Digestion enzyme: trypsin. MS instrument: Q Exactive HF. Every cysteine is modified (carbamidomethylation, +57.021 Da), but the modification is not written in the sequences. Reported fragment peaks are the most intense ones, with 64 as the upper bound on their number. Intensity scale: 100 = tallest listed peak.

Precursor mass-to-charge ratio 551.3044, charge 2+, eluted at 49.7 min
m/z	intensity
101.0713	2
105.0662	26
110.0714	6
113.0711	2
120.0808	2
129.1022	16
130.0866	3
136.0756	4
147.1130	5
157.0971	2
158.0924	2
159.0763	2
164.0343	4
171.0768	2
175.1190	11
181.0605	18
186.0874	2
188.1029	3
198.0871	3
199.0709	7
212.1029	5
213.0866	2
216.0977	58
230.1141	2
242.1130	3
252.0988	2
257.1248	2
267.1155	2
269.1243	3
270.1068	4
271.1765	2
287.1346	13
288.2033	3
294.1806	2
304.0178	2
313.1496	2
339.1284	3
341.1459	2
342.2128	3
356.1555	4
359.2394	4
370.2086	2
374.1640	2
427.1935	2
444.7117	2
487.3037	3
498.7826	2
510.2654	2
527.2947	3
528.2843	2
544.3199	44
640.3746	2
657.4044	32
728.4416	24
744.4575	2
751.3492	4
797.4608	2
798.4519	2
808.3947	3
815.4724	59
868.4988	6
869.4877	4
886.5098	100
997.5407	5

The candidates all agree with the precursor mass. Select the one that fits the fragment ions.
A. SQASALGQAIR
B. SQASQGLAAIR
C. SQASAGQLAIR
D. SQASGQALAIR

A, peptide SQASALGQAIR.

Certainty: secure
Annotated peaks: y1 +R at 175.1190; y2 +I at 288.2033; y3 +A at 359.2394; y4 +Q at 487.3037; y5 +G at 544.3199; y6 +L at 657.4044; y7 +A at 728.4416; y8 +S at 815.4724; y9 +A at 886.5098; b2 +SQ at 216.0977; b3 +A at 287.1346; b4 +S at 374.1640; y1-NH3 at 158.0924; y2-NH3 at 271.1765; y3-NH3 at 342.2128; y5-NH3 at 527.2947; y6-NH3 at 640.3746; y8-H2O at 797.4608; y8-NH3 at 798.4519; y9-H2O at 868.4988; y9-NH3 at 869.4877; y10-NH3 at 997.5407; y10-H2O^2 at 498.7826; b2-H2O at 198.0871; b2-NH3 at 199.0709; b3-H2O at 269.1243; b3-NH3 at 270.1068; b4-H2O at 356.1555; b5-H2O at 427.1935; a2 at 188.1029; AS internal at 159.0763; GQ internal at 186.0874; ASA-H2O internal at 212.1029; ASA internal at 230.1141; GQA internal at 257.1248; ALGQ internal at 370.2086; imm. Q at 101.0713